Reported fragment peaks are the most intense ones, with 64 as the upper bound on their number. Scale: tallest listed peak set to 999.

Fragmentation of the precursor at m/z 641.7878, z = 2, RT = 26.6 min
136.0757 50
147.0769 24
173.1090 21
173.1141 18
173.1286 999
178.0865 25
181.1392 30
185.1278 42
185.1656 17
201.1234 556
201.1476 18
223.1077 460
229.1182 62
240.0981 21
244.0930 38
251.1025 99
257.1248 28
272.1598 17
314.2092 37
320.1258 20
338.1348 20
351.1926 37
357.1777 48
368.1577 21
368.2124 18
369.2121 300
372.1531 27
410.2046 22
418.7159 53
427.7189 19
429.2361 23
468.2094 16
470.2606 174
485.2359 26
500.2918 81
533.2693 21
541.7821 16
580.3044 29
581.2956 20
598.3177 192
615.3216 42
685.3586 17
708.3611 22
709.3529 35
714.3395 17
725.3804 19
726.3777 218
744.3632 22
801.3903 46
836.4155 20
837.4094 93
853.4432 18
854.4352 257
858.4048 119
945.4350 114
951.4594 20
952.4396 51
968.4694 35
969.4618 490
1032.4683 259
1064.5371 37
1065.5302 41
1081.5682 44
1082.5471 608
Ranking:
1) SYSSGGEDGYVR(+6) | confident, 99%
Mods: a heavy SILAC label on R12 | Error: +3.2 ppm | Share of listed intensity explained: 22% | Bond coverage: 8 of 11 | From protein: Eukaryotic translation initiation factor 3 subunit I (EIF3I, Q13347) | Position in protein: 299-310 | Taxon: Homo sapiens | Observed mass: 1281.561 Da
Annotation: 181.1392 [y1]; 500.2918 [y4]; 615.3216 [y5]; 744.3632 [y6]; 801.3903 [y7]; 858.4048 [y8]; 945.4350 [y9]; 1032.4683 [y10]; 251.1025 [b2]; 338.1348 [b3]; 320.1258 [b3-H2O]; 223.1077 [a2]; 244.0930 [int. GGE]; 136.0757 [imm(Y)]

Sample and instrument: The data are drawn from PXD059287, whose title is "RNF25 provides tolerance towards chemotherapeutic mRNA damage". The sample analysed here came from Homo sapiens. The sample: strain: HAP1; material: cells; dose: 5 µM; time: 4 hours; extract: diGly (ubiquitin remnant) peptide enrichment. The protease used was trypsin. How were the spectra acquired? On Q Exactive Plus, using HCD.